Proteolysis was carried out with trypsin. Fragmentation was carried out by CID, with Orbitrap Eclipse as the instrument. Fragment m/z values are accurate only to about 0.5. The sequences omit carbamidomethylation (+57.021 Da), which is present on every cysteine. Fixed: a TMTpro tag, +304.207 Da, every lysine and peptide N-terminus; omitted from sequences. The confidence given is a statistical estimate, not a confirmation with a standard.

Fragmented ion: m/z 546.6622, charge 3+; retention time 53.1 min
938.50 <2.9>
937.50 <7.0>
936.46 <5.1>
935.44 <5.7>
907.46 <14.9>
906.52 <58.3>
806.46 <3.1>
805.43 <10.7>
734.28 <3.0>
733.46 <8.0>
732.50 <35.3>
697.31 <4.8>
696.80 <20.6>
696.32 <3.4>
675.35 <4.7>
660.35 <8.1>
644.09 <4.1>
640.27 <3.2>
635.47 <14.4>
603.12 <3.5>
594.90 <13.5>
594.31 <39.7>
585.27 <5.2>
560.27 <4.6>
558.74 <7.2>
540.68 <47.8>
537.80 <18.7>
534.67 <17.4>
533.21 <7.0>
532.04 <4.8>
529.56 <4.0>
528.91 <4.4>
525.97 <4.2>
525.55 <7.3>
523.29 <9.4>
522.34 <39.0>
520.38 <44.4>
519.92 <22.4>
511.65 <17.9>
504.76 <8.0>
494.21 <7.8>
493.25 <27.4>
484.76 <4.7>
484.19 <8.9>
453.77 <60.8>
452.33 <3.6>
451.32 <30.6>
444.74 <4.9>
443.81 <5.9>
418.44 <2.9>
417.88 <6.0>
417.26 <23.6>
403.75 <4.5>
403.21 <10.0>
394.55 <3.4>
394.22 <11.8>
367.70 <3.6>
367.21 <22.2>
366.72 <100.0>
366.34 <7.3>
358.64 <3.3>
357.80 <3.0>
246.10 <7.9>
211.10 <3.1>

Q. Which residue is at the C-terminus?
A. Lysine, i.e. K.

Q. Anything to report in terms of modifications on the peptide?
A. No modification to report.

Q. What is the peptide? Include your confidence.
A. AQETATPIAK, 99%

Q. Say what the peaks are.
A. 366.72 y4++, 453.77 b6++, 906.52 b6+, 540.68 prec-H2O+++, 594.31 b9++, 522.34 y2+, 732.50 y4+, 451.32 y1+, 493.25 b7-H2O++, 417.26 y5++, 907.46 b6+ isotope, 635.47 y3+, 394.22 b5-H2O++, 805.43 b5+, 403.21 b5++, 523.29 y2+ isotope, 733.46 y4+ isotope, 452.33 y1+ isotope, 806.46 b5+ isotope

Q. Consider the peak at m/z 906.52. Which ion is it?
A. mz=906.52; ion=b6+; description=the first 6 residues (AQETAT), charge 1+

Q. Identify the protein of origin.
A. Histidine phosphatase family protein (KY5_4587, A0A291QDS7), residues 68 to 77.

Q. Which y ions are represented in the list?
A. y1, y2, y3, y4 and y5.